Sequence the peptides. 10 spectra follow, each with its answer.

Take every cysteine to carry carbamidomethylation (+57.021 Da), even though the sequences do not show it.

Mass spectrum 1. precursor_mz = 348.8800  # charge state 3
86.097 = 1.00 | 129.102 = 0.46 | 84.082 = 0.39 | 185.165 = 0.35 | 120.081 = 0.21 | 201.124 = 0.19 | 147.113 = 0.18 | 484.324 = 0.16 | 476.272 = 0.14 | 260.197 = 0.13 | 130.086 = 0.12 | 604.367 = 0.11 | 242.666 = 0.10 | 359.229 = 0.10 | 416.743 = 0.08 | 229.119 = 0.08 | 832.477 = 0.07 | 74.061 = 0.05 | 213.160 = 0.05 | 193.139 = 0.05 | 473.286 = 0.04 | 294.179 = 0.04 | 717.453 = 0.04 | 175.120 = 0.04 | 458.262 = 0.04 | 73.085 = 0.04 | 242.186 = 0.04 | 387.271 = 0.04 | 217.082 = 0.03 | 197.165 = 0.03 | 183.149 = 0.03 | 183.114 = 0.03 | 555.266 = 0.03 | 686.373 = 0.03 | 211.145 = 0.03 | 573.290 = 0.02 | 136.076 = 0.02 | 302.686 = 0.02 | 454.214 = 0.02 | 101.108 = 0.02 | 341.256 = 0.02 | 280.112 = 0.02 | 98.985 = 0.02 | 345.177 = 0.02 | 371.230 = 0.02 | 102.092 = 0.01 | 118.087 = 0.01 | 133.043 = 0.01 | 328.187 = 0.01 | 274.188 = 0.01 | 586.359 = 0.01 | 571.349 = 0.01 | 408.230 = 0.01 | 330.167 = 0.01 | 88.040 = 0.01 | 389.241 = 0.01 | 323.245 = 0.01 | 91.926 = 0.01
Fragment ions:
m/z 147.113: y1 +K
m/z 74.061: y1^2
m/z 260.197: y2 +L
m/z 389.241: y3 +E
m/z 476.272: y4 +S
m/z 604.367: y5 +K
m/z 302.686: y5^2
m/z 717.453: y6 +L
m/z 359.229: y6^2
m/z 832.477: y7 +D
m/z 416.743: y7^2
m/z 473.286: y8^2 +I
m/z 213.160: b2 +VI
m/z 328.187: b3 +D
m/z 129.102: y1-H2O
m/z 130.086: y1-NH3
m/z 242.186: y2-H2O
m/z 371.230: y3-H2O
m/z 458.262: y4-H2O
m/z 586.359: y5-H2O
m/z 408.230: y7-NH3^2
m/z 185.165: a2
m/z 201.124: internal ID-CO
m/z 217.082: internal SE
m/z 229.119: internal ID
m/z 330.167: internal SEL
m/z 345.177: internal KSE
m/z 84.082: imm K-NH3
m/z 86.097: imm L/I
m/z 88.040: imm D
m/z 101.108: imm K
Rank 1: VIDLKSELK (0.99)
Mass error: -4.3 ppm
Protein match: SAFB-like transcription modulator (SLTM, Q9NWH9)
Location: 27-35
Protein's organism: Homo sapiens

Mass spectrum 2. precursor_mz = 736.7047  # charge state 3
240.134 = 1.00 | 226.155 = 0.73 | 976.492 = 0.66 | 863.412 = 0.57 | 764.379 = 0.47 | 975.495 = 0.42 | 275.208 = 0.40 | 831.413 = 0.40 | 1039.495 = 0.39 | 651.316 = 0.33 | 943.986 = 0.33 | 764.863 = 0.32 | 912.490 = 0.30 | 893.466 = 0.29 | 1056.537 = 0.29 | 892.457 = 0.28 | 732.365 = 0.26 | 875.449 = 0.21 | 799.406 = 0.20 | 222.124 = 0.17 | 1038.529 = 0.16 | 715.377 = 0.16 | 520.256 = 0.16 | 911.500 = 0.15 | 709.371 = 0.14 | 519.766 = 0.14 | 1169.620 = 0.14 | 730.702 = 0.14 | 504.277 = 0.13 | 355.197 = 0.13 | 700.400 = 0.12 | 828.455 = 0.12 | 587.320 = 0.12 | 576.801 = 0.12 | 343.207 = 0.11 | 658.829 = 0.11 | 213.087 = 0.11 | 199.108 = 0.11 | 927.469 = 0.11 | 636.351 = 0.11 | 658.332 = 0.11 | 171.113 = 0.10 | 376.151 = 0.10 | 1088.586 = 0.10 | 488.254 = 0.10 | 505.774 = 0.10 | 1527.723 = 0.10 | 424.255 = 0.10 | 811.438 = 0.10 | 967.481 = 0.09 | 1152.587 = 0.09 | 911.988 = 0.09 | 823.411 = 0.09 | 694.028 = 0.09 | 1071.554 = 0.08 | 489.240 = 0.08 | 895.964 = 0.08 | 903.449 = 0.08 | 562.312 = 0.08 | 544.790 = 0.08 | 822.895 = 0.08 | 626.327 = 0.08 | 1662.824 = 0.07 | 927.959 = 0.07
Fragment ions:
m/z 275.208: y2 +KK
m/z 504.277: y4 +ND
m/z 651.316: y5 +M(ox)
m/z 892.457: y7 +QL
m/z 1039.495: y8 +M(ox)
m/z 520.256: y8^2
m/z 1152.587: y9 +L
m/z 576.801: y9^2
m/z 658.332: y10^2 +Y
m/z 1527.723: y12 +PD
m/z 863.412: y14^2 +PT
m/z 927.469: y15^2 +K
m/z 355.197: b3 +EKP
m/z 893.466: b8
m/z 1056.537: b9 +Y
m/z 1169.620: b10 +L
m/z 658.829: b11^2 +M(ox)
m/z 700.400: y6-CH4SO
m/z 828.455: y7-CH4SO
m/z 975.495: y8-CH4SO
m/z 488.254: y8-CH4SO^2
m/z 544.790: y9-CH4SO^2
m/z 626.327: y10-CH4SO^2
m/z 831.413: y14-CH4SO^2
m/z 967.481: y16-NH3^2
m/z 240.134: b2-H2O
m/z 875.449: b8-H2O
m/z 1038.529: b9-H2O
m/z 519.766: b9-H2O^2
m/z 715.377: precursor-CH4SO^3
m/z 730.702: precursor-H2O^3
m/z 171.113: internal PT-CO
m/z 199.108: internal PT
m/z 213.087: internal PD
m/z 226.155: internal KP
m/z 376.151: internal PDY
m/z 424.255: internal PKPT
Rank 1: EKPKPTPDYLM(ox)QLM(ox)NDKK (0.99)
Mass error: -2.0 ppm
Protein match: KH domain-containing RNA-binding protein QKI (QKI, Q96PU8)
Location: 9-26
Protein's organism: Homo sapiens

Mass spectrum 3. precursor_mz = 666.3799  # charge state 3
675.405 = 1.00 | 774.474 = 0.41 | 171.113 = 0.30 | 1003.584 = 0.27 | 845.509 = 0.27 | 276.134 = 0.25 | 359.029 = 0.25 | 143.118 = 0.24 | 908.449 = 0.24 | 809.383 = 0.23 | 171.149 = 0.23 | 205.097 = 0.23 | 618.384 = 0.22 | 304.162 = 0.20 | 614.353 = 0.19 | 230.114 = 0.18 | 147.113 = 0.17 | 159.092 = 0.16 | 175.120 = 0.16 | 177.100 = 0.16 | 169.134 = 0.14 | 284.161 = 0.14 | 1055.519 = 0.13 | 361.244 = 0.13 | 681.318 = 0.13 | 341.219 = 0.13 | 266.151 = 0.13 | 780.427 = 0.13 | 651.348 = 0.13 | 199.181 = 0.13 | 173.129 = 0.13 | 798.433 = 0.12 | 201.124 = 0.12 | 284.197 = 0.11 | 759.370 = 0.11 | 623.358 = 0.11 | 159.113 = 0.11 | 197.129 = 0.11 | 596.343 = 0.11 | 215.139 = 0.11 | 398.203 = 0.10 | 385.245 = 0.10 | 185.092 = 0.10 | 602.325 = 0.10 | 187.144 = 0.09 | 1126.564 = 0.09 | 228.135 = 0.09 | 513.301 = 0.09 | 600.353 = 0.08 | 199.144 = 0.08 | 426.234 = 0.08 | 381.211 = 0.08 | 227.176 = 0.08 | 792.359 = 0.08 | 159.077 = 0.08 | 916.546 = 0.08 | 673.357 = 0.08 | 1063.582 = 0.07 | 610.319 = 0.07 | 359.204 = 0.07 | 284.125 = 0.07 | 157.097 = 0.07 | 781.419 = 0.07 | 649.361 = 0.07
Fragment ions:
m/z 147.113: y1 +K
m/z 361.244: y3 +TL
m/z 780.427: y13^2
m/z 228.135: b2 +NL
m/z 341.219: b3 +L
m/z 1063.582: b9
m/z 596.343: b10^2 +K
m/z 385.245: b7-H2O^2
m/z 916.546: b8-H2O
Rank 1: NLLPVLHFEKVVCSTLK (0.90)
Mass error: -0.0 ppm
Protein match: F-box only protein 5 (FBXO5, Q9UKT4)
Location: 190-206
Protein's organism: Homo sapiens

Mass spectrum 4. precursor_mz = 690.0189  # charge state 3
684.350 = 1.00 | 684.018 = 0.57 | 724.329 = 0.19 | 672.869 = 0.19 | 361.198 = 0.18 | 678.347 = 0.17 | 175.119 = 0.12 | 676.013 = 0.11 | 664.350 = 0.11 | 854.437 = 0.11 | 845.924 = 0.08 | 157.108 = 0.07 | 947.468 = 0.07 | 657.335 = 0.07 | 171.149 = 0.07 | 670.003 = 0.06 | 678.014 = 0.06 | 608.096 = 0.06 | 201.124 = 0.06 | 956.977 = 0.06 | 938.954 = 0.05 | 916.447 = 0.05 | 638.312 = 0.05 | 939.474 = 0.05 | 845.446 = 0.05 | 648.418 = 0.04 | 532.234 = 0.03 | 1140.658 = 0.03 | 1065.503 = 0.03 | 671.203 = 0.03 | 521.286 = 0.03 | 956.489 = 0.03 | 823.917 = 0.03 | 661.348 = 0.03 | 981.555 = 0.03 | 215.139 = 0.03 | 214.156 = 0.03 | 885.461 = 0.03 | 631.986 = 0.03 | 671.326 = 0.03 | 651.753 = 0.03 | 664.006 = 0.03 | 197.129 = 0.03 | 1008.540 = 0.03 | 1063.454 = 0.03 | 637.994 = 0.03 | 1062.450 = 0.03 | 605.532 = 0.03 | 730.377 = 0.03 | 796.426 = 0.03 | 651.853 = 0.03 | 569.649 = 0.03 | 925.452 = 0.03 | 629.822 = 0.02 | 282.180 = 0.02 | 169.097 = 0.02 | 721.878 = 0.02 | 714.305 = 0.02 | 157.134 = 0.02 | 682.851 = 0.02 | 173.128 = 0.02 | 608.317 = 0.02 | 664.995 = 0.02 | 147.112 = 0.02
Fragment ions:
m/z 175.119: y1 +R
m/z 361.198: y2 +W
m/z 885.461: y7
m/z 521.286: y8^2 +R
m/z 672.869: y10^2 +FR
m/z 730.377: y11^2 +D
m/z 956.489: y15^2
m/z 724.329: b6
m/z 854.437: b14^2
m/z 947.468: b15^2 +W
m/z 157.108: y1-H2O
m/z 664.350: y10-NH3^2
m/z 721.878: y11-NH3^2
m/z 845.924: b14-NH3^2
m/z 938.954: b15-NH3^2
m/z 684.018: precursor-H2O^3
m/z 684.350: precursor-NH3^3
Rank 1: RPPEEDFRRPLQGEWR (0.90)
Mass error: -2.4 ppm
Protein match: RNA-binding protein 12B (RBM12B, Q8IXT5)
Location: 677-692
Protein's organism: Homo sapiens

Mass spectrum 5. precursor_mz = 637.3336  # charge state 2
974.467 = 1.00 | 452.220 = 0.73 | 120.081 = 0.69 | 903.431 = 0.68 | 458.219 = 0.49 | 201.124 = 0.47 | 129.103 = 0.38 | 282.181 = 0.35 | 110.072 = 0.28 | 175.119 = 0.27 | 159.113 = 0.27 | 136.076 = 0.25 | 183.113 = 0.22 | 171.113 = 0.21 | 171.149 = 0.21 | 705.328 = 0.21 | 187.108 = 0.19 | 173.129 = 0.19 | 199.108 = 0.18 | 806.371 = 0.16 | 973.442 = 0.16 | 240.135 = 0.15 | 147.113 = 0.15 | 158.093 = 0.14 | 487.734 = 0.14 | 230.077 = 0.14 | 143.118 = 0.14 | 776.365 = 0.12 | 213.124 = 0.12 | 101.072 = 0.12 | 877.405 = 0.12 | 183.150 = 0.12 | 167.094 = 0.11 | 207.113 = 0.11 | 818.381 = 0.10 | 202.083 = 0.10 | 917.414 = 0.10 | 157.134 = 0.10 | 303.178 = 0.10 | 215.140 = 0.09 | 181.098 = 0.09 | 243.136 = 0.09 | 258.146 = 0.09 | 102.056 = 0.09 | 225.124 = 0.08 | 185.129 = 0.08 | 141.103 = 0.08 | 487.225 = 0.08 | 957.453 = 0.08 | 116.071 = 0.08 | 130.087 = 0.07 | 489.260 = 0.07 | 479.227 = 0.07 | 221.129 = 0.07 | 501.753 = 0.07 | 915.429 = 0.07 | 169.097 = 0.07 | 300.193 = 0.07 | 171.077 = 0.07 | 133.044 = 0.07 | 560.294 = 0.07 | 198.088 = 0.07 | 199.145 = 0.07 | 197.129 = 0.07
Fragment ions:
m/z 147.113: y1 +K
m/z 903.431: y7
m/z 452.220: y7^2
m/z 974.467: y8 +A
m/z 487.734: y8^2
m/z 187.108: b2 +SV
m/z 300.193: b3 +L
m/z 129.103: y1-H2O
m/z 130.087: y1-NH3
m/z 957.453: y8-NH3
m/z 479.227: y8-NH3^2
m/z 169.097: b2-H2O
m/z 282.181: b3-H2O
m/z 159.113: a2
m/z 120.081: imm F
m/z 136.076: imm Y
Rank 1: SVLAACSKYFK (0.90)
Mass error: -0.8 ppm
Protein match: Zinc finger and BTB domain-containing protein 7C (ZBTB7C, A1YPR0)
Location: 50-60
Protein's organism: Homo sapiens

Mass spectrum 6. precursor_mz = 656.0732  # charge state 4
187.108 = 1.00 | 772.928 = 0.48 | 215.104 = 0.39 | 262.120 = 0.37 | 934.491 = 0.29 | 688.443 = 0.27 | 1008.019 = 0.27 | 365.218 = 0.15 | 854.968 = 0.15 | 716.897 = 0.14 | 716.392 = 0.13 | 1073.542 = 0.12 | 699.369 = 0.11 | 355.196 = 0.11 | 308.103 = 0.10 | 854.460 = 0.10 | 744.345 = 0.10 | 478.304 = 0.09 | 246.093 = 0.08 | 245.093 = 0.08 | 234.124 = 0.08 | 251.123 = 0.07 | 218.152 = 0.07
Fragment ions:
m/z 218.152: y2 +AK
m/z 365.218: y3 +F
m/z 478.304: y4 +L
m/z 688.443: y6 +PI
m/z 716.392: y13^2
m/z 772.928: y14^2 +L
m/z 854.460: y15^2 +Y
m/z 934.491: y16^2 +C
m/z 1008.019: y17^2 +F
m/z 1073.542: y18^2 +M
m/z 215.104: b2 +DV
m/z 187.108: a2
m/z 234.124: internal FN-CO
m/z 246.093: internal NM
m/z 262.120: internal FN
m/z 716.897: y13^2 13C
m/z 854.968: y15^2 13C
Rank 1: DVFNMFCYLGPHLSHDPILFAK (0.99)
Mass error: +1.2 ppm
Protein match: THO complex subunit 2 (THOC2, Q8NI27)
Location: 430-451
Protein's organism: Homo sapiens

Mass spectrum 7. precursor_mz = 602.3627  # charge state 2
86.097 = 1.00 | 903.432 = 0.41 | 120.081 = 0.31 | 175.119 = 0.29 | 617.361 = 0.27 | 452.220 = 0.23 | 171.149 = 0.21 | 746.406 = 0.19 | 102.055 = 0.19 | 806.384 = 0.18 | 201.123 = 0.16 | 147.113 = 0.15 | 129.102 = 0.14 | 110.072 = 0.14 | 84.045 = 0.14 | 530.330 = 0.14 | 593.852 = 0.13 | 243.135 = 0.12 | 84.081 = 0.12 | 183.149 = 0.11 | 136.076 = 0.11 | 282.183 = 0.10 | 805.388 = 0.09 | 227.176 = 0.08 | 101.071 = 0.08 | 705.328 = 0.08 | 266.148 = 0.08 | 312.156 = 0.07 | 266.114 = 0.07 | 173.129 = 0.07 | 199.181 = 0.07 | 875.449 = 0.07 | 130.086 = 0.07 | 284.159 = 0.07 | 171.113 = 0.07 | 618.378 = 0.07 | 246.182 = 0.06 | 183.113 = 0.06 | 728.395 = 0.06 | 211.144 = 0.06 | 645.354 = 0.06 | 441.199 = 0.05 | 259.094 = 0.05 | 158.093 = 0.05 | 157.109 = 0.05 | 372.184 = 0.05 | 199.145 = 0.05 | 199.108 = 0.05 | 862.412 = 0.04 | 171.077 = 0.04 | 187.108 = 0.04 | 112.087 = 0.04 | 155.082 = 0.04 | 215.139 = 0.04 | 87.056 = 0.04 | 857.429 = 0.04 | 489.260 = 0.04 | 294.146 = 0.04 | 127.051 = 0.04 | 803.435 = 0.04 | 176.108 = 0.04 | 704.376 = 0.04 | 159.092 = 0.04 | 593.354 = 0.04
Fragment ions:
m/z 175.119: y1 +R
m/z 704.376: b6
m/z 803.435: b7 +V
m/z 157.109: y1-H2O
m/z 158.093: y1-NH3
m/z 593.354: precursor-H2O^2
m/z 593.852: precursor-NH3^2
m/z 84.045: imm E-H2O
m/z 86.097: imm L/I
m/z 102.055: imm E
m/z 112.087: imm R-NH3
m/z 120.081: imm F
Rank 1: RFLGTEVLLR (0.90)
Mass error: -2.2 ppm
Protein match: RNA-binding protein 12B (RBM12B, Q8IXT5)
Location: 464-473
Protein's organism: Homo sapiens

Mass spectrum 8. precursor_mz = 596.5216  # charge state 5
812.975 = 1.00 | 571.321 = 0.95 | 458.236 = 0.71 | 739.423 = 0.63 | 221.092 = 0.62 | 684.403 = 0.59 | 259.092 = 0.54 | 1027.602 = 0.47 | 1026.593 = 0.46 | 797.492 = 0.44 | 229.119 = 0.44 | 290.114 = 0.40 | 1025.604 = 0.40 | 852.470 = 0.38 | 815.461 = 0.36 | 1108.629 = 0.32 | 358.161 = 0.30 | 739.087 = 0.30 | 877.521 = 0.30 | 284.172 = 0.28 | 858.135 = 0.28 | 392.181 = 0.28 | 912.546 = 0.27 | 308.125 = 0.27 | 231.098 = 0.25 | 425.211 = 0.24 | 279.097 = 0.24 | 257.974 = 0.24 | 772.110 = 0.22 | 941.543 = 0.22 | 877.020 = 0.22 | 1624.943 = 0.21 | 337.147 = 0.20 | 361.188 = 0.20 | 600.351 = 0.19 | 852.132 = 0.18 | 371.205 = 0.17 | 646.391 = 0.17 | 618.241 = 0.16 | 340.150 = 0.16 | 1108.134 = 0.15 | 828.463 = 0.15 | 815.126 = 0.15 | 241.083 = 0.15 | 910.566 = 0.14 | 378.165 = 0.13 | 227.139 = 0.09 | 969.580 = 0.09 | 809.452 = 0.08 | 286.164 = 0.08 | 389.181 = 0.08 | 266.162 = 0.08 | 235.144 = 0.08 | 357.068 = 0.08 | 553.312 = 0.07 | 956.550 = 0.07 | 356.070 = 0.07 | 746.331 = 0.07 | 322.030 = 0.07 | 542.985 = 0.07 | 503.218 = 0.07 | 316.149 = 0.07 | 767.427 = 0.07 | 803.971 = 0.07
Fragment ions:
m/z 284.172: y2 +HK
m/z 371.205: y3 +S
m/z 458.236: y4 +S
m/z 571.321: y5 +L
m/z 286.164: y5^2
m/z 684.403: y6 +I
m/z 797.492: y7 +L
m/z 910.566: y8 +I
m/z 1025.604: y9 +D
m/z 1624.943: y15
m/z 812.975: y15^2
m/z 877.020: y16^2 +K
m/z 912.546: y17^2 +A
m/z 646.391: y18^3 +L
m/z 1026.593: y19^2 +D
m/z 1108.134: y20^2 +Y
m/z 739.087: y20^3
m/z 772.110: y21^3 +V
m/z 815.126: y22^3 +E
m/z 858.135: y23^3 +E
m/z 221.092: b2 +GY
m/z 308.125: b3 +S
m/z 266.162: y2-H2O
m/z 553.312: y5-H2O
m/z 803.971: y15-H2O^2
m/z 290.114: b3-H2O
m/z 389.181: b4-H2O
m/z 746.331: b7-H2O
m/z 229.119: internal VE
m/z 231.098: internal EE-CO
m/z 241.083: internal EE-H2O
m/z 259.092: internal EE
m/z 279.097: internal YD
m/z 316.149: internal SVE
m/z 340.150: internal VEE-H2O
m/z 358.161: internal VEE
m/z 378.165: internal VYD
m/z 392.181: internal EVY
m/z 425.211: internal LSSH
m/z 600.351: internal PFGGLK
m/z 739.423: y20^3 13C
m/z 815.461: y22^3 13C
m/z 877.521: y16^2 13C
m/z 1108.629: y20^2 13C
Rank 1: GYSVEEVYDLAKPFGGLKDILILSSHK (0.99)
Mass error: -2.8 ppm
Protein match: Zinc finger protein 638 (ZNF638, Q14966)
Location: 916-942
Protein's organism: Homo sapiens

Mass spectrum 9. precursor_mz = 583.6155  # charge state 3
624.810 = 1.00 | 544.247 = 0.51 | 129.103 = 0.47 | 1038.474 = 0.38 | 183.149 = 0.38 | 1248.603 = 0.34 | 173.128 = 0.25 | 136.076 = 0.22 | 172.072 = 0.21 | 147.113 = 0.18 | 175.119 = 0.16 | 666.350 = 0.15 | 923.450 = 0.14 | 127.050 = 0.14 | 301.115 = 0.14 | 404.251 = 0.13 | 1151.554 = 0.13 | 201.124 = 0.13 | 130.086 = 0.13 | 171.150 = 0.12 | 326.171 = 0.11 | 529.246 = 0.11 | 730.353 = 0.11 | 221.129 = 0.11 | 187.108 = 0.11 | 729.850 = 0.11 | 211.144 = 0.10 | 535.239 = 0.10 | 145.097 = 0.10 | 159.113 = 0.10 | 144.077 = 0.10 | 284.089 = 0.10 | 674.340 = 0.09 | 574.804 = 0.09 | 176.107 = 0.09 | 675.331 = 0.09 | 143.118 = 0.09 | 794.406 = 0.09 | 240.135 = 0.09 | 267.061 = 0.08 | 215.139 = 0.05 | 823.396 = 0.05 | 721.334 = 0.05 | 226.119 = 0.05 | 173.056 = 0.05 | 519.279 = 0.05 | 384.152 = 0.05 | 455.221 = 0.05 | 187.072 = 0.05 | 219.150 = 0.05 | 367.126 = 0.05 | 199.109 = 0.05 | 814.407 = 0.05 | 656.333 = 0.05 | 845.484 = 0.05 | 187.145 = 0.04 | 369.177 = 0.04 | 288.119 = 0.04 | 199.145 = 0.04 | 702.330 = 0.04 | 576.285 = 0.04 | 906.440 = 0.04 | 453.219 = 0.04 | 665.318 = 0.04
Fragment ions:
m/z 147.113: y1 +K
m/z 404.251: y3 +KE
m/z 519.279: y4 +D
m/z 666.350: y5 +F
m/z 794.406: y6 +Q
m/z 923.450: y7 +E
m/z 1038.474: y8 +D
m/z 1151.554: y9 +I
m/z 576.285: y9^2
m/z 1248.603: y10 +P
m/z 624.810: y10^2
m/z 674.340: y11^2 +V
m/z 172.072: b2 +NG
m/z 301.115: b3 +E
m/z 129.103: y1-H2O
m/z 130.086: y1-NH3
m/z 453.219: y7-H2O^2
m/z 284.089: b3-NH3
m/z 384.152: b4-H2O
m/z 144.077: a2
m/z 173.128: internal TV-CO
m/z 183.149: internal PI-CO
m/z 187.072: internal GE
m/z 201.124: internal TV
m/z 211.144: internal PI
m/z 288.119: internal GET
m/z 326.171: internal PID
Rank 1: NGETVPIDEQFDKEK (0.99)
Mass error: -1.0 ppm
Protein match: Kinesin-1 heavy chain (KIF5B, P33176)
Location: 370-384
Protein's organism: Homo sapiens

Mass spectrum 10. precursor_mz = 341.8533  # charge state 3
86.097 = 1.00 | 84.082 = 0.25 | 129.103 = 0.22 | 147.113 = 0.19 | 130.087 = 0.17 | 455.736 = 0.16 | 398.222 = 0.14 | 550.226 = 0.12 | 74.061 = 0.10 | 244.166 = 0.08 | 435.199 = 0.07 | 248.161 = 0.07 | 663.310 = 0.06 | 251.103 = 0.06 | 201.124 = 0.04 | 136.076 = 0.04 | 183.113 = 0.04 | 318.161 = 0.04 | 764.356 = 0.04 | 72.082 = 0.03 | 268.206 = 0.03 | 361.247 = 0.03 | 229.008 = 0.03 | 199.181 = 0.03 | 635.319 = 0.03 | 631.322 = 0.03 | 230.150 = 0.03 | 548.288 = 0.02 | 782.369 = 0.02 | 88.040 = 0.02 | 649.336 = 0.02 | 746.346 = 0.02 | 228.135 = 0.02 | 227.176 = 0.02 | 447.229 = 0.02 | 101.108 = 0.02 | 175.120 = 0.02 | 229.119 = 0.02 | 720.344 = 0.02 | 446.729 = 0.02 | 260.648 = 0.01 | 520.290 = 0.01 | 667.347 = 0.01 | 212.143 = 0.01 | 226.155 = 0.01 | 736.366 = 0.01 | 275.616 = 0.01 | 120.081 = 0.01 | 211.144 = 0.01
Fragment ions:
m/z 147.113: y1 +K
m/z 74.061: y1^2
m/z 248.161: y2 +T
m/z 361.247: y3 +I
m/z 398.222: y6^2 +YRD
m/z 455.736: y7^2 +D
m/z 229.119: b2 +LD
m/z 548.288: b4 +YR
m/z 663.310: b5 +D
m/z 129.103: y1-H2O
m/z 130.087: y1-NH3
m/z 230.150: y2-H2O
m/z 446.729: y7-H2O^2
m/z 201.124: a2
m/z 520.290: a4
m/z 635.319: a5
m/z 435.199: internal DYR
m/z 550.226: internal DYRD
m/z 84.082: imm K-NH3
m/z 86.097: imm L/I
m/z 88.040: imm D
m/z 101.108: imm K
m/z 136.076: imm Y
Rank 1: LDYRDITK (0.99)
Mass error: -1.5 ppm
Protein match: Zinc finger protein 638 (ZNF638, Q14966)
Location: 1481-1488
Protein's organism: Homo sapiens

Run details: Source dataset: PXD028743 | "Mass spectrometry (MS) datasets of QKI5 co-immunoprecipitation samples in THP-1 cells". The material is from Homo sapiens. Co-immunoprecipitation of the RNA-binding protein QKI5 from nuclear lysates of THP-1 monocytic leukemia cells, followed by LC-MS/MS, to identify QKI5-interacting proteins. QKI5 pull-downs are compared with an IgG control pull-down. Cleavage enzyme: trypsin. Recorded with HCD fragmentation (instrument: Q Exactive).